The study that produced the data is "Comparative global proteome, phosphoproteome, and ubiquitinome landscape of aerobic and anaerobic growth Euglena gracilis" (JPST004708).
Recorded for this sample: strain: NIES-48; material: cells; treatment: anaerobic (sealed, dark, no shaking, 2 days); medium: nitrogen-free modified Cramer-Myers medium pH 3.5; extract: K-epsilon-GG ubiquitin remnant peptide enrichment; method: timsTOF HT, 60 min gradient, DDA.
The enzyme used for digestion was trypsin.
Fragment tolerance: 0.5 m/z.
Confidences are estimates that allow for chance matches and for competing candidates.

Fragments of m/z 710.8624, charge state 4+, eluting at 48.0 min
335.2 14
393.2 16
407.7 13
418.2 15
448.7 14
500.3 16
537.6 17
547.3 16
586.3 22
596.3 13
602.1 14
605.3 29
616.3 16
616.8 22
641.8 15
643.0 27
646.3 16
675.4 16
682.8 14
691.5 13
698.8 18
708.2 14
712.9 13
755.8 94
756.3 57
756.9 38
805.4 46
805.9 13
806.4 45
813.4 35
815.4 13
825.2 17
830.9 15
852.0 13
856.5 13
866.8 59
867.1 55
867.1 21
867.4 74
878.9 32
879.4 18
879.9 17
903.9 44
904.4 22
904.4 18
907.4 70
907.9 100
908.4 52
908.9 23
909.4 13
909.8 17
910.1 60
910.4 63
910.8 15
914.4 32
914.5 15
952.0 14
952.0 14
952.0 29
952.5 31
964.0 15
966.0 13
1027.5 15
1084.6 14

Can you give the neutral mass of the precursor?
2839.420 Da, where the mass equals 4 times (m/z − 1.00728).

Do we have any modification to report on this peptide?
No, none.

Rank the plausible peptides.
{"LEGEREVTLGFVDLMRDAYVEKDR": "high"}

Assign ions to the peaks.
- 418.2: y3
- 547.3: y4
- 616.3: b11^2 or b16^3
- 646.3: y5
- 755.8: y12^2
- 805.4: y13^2
- 813.4: b7
- 867.1: y22^3
- 878.9: y14^2
- 907.9: y15^2
- 910.1: y23^3
- 914.4: b8
- 964.0: y16^2
- 1027.5: b9
- 1084.6: b10

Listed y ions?
y3, y4, y5, y12, y13, y14, y15, y16, y22 and y23.

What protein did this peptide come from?
Ribulose bisphosphate carboxylase large chain (rbcL, P00878), residues 335 to 358.